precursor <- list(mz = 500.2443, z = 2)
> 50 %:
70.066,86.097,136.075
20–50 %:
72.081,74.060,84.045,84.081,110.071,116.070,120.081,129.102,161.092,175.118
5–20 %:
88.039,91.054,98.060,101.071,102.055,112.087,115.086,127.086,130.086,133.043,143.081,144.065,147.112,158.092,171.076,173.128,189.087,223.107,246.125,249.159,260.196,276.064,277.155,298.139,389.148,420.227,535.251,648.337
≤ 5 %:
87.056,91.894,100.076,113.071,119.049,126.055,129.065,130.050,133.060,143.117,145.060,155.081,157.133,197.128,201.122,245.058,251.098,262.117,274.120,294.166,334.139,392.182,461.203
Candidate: TSYLDC[Carbamidomethyl]IK (secure, 99%)
Modifications: carbamidomethylation on C6 | Precursor mass error: -0.2 ppm | Bond coverage: 6 of 7 | Observed mass: 998.474 Da | Stretches of unproven order: T1-S2
Fragment ions: 136.075 imm Y | 86.097 imm L/I | 74.060 a1 | 84.081 imm K-NH3 | 161.092 a2 | 129.102 y1-H2O | 189.087 b2 | 133.043 imm C(cam) | 147.112 y1 | 389.148 int. LDC[Carbamidomethyl] | 130.086 y1-NH3 | 535.251 y4 | 420.227 y3 | 648.337 y5 | 260.196 y2 | 171.076 b2-H2O | 88.039 imm D | 392.182 int. YLD | 334.139 b3-H2O

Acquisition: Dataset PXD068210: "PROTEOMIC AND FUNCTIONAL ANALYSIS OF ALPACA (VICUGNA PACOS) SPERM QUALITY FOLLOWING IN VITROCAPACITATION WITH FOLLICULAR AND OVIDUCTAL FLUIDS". The biological material was derived from Vicugna pacos. The study asks how follicular fluid and oviductal fluid from the peri-ovulatory female tract shape alpaca sperm capacitation. Pooled sperm were incubated in Fert-TALP alone or with 20% follicular or oviductal fluid, and sperm function and proteomes were compared. The fluids themselves were also profiled. The runs here are duplicate injections of pooled follicular fluid. Sample details: material: follicular fluid; time: preovulatory (7-9 mm follicles). The digestion used trypsin. The peptide ions were fragmented by HCD; the mass spectrometer was Q Exactive.